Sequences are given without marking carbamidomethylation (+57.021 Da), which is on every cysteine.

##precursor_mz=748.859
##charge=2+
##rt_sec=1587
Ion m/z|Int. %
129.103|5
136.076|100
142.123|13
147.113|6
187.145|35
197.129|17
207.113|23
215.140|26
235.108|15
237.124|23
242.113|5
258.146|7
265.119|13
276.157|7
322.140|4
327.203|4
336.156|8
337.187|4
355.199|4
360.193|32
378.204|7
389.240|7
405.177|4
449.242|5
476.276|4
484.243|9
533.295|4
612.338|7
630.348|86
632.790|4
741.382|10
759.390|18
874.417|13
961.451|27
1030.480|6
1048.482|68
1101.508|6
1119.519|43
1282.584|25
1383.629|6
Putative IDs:
1. ITYASSDEPGSIEK	confident, 99%
Intensity explained: 97% | Backbone bonds with an ion: 13 of 13 | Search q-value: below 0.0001 | Organism: Gibberella zeae | Precursor neutral mass: 1495.703 Da
Peaks accounted for: {"136.08": "immonium Y", "630.35": "y6", "1048.48": "y10", "1119.52": "y11", "187.15": "a2", "360.19": "b3-H2O", "961.45": "y9", "215.14": "b2", "1282.58": "y12", "207.11": "internal YA-CO", "237.12": "internal TY-CO", "759.39": "y7", "197.13": "b2-H2O", "235.11": "internal YA", "874.42": "y8", "265.12": "internal TY", "741.38": "y7-H2O", "484.24": "internal PGSIE", "336.16": "internal TYA", "612.34": "y6-H2O", "276.16": "y2", "378.20": "b3", "389.24": "y3", "258.15": "y2-H2O", "147.11": "y1", "1383.63": "y13", "1030.48": "y10-H2O", "1101.51": "y11-H2O", "129.10": "y1-H2O", "449.24": "b4", "242.11": "internal PGS", "355.20": "internal PGSI", "476.28": "y4", "322.14": "internal YAS", "632.79": "y12-H2O²⁺", "533.30": "y5"}

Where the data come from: Source organism: Fusarium graminearum. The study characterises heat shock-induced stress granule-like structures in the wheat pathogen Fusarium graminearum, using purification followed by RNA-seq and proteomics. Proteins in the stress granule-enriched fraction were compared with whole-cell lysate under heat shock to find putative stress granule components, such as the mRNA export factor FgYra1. Sample details: extract: stress granule-enriched fraction. The protein sample was treated with trypsin for digestion. Measurements were performed with Q Exactive as the instrument.